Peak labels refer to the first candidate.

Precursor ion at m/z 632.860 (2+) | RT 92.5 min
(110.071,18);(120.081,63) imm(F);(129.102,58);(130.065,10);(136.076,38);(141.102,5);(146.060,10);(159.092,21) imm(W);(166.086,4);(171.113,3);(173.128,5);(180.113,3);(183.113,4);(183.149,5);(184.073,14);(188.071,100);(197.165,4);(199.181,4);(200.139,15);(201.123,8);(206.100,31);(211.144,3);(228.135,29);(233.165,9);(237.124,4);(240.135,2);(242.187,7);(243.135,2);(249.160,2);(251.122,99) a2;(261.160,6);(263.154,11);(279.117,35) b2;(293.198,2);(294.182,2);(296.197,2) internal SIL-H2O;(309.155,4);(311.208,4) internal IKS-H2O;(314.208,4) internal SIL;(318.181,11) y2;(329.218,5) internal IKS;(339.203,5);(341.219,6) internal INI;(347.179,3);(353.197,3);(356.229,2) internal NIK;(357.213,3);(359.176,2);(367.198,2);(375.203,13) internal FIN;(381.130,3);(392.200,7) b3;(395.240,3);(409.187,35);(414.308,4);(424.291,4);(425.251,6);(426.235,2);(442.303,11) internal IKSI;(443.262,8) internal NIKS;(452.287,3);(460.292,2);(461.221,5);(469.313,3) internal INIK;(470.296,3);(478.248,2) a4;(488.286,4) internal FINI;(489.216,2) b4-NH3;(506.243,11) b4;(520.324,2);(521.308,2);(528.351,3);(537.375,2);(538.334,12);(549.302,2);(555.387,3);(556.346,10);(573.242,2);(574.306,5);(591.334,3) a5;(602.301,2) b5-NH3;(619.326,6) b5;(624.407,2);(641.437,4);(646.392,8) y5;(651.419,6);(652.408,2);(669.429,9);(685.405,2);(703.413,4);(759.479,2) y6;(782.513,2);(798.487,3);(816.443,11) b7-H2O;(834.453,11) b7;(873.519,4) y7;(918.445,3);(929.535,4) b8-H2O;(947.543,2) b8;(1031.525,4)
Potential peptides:
  MFINIKSILW	0.99
Monoisotopic mass: 1263.7050 Da | Explained intensity: 38% | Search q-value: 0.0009 | Protein: Versican core protein (VCAN, P13611) | Species: Homo sapiens | Order not fixed by the main ion series: M1-F2, K6-S7, L9-W10

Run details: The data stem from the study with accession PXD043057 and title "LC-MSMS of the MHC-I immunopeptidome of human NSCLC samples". The biological material was derived from Homo sapiens. Sample details: material: lung tumor tissue; clinical group: non-small cell lung carcinoma; extract: MHC class I immunoprecipitation (W6/32), eluted peptides. The peptides went into the measurement without being digested by a protease. Instrument used: orbitrap.